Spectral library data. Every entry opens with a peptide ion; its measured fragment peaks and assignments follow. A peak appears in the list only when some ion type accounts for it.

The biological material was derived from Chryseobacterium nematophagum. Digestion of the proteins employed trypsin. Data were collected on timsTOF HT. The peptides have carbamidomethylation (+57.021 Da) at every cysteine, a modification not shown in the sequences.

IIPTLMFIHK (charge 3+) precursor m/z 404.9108
- {284.169, 100} "y2"
- {889.485, 61} "y7"
- {544.323, 25} "y4"
- {675.361, 21} "y5"
- {493.772, 20} "y8++"
- {788.435, 15} "y6"
- {871.496, 13} "y7-H2O"
P(correct): 99%

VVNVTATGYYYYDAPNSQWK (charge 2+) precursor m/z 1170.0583
- {2339.104, 100} "precursor"
- {584.339, 14} "b6"
- {667.372, 11} "b7-H2O"
- {759.381, 11} "y6"
- {905.469, 11} "b9"
- {830.420, 10} "y7"
- {1271.559, 9} "y10"
- {742.407, 8} "b8"
- {2140.964, 8} "y18"
- {724.401, 7} "b8-H2O"
- {1108.500, 7} "y9"
- {412.256, 7} "b4"
- {1068.554, 6} "b10"
- {685.384, 5} "b7"
- {566.326, 5} "b6-H2O"
- {1434.631, 4} "y11"
- {1013.966, 4} "y17++"
- {567.307, 3} "b6-NH3"
- {384.261, 3} "a4"
- {1161.057, 3} "precursor-H2O++"
- {945.452, 3} "y8"
P(correct): 99%

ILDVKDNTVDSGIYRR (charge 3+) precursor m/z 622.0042
- {1863.999, 100} "precursor"
- {1637.828, 70} "y14"
- {1750.911, 49} "y15"
- {1423.731, 32} "y12"
- {1522.802, 29} "y13"
- {751.422, 17} "y6"
- {1180.608, 13} "y10"
- {648.321, 13} "y11++"
- {342.201, 7} "b3"
- {1405.712, 3} "y12-H2O"
- {867.444, 2} "y15-NH3++"
- {1732.914, 2} "y15-H2O"
- {849.429, 2} "y7-NH3"
- {1163.581, 2} "y10-NH3"
- {1505.777, 2} "y13-NH3"
- {734.400, 2} "y6-NH3"
- {1278.620, 1} "y11-NH3"
- {965.514, 1} "y8"
- {866.449, 1} "y7"
- {639.315, 1} "y11-H2O++"
- {899.482, 1} "b8"
P(correct): 99%